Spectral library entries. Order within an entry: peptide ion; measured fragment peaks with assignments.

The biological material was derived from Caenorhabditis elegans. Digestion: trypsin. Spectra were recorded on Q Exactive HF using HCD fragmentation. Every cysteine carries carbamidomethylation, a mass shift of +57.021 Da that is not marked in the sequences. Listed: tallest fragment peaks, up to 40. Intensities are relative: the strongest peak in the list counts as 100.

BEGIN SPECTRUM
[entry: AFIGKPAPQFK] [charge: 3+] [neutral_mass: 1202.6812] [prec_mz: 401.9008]
#m/z	Abundance (%)	assignment
84.0447	5.83	imm(Q-NH3)
84.0809	29.47	imm(K-NH3)
86.0966	69.82	imm(L/I)
87.0555	4.64
97.9820	4.71
104.0530	11.50
110.0717	6.87
116.0706	15.86
120.0809	100.00	imm(F)
129.1023	91.94	y1-H2O
130.0654	4.17
130.0864	12.04	y1-NH3
136.0757	7.31
143.0818	11.20
147.1130	12.52	y1
159.0920	10.94
161.0919	6.43
169.0970	5.46	internal PA
171.0768	5.07
171.1490	4.51
175.1192	17.11
185.1649	15.54
186.1237	43.26	internal GK
187.1440	5.56
191.1180	50.88	a2
219.1133	11.01	b2
226.1188	5.18	internal PQ
233.1639	6.46
246.1565	5.82
294.1830	4.19	y2
344.1942	13.46	y6++
374.6863	6.06
452.7278	5.70
496.2798	4.15
519.2950	26.98	y4
543.3624	6.48
603.3195	4.83
687.3807	40.09	y6
703.3938	11.50
872.4896	4.42	y8
END SPECTRUM
Assignment confidence: high, 99%